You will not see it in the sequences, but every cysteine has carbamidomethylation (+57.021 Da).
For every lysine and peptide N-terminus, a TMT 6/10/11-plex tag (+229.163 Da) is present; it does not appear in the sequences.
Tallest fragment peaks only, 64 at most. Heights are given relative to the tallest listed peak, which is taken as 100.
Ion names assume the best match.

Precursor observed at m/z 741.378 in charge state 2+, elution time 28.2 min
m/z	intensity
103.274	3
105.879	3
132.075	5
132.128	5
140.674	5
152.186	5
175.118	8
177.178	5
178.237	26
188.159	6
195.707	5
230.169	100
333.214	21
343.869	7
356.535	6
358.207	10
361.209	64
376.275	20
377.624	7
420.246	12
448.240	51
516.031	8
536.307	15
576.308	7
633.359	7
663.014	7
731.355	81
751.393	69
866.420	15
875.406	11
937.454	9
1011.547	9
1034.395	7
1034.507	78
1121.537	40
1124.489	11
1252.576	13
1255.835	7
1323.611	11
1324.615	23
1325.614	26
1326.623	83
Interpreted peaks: 376.275 [y1], 536.307 [y2], 751.393 [y5], 866.420 [y6], 937.454 [y7], 1034.507 [y8], 1121.537 [y9], 361.209 [b1], 448.240 [b2], 731.355 [b5], 875.406 [b7], 333.214 [a1], 420.246 [a2], 230.169 [tag ion]
Top hit: MSPADGSACK (99%)
Elemental formula: C55[13C]8H106N14[15N]2O20S2; Calculated mass: 1480.7420 Da; Bonds covered: 8 of 9; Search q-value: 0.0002; Source protein: Spondin-1 (SPON1, A0ABI7XIF1); Location: 587-596; Taxon: Felis catus

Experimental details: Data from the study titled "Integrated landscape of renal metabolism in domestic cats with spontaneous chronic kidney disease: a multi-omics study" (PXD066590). The specimen is from Felis catus. The sample: material: kidney cortex. Proteins were digested with trypsin. The mass spectrometer used for acquisition was Orbitrap Fusion Lumos.